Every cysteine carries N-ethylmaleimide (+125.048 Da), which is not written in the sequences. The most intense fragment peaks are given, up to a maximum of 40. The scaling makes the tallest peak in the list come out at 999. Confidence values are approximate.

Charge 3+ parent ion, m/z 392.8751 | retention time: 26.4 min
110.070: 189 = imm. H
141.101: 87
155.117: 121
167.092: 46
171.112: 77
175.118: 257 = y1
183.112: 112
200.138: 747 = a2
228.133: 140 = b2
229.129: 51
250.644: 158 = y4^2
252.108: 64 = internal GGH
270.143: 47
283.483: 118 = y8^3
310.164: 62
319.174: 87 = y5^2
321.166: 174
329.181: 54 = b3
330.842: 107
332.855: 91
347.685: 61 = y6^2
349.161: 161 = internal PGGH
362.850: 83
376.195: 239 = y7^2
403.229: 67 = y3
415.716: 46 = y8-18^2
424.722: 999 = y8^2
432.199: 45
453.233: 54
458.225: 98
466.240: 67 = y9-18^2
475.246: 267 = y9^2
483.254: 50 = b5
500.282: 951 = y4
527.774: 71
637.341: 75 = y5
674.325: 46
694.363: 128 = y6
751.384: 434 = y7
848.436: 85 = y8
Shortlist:
#1 NITPGGHPLDR [very strong]
PTMs: none
Elemental formula: C50H81N17O16
Calculated mass: 1175.6047 Da
Share of listed intensity explained: 80%
Bond coverage: 8 of 10
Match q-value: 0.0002
Neutral mass: 1175.603 Da
Order not fixed by the main ion series: N1-I2, L9-D10

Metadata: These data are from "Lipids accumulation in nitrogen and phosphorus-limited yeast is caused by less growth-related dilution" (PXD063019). Species in the dataset: Yarrowia lipolytica and Rhodotorula toruloides. Sample conditions: strain: IFO0880; material: cells; method: label-free data-dependent acquisition, Orbitrap Fusion Lumos. Proteolysis: trypsin. Which fragmentation method? HCD.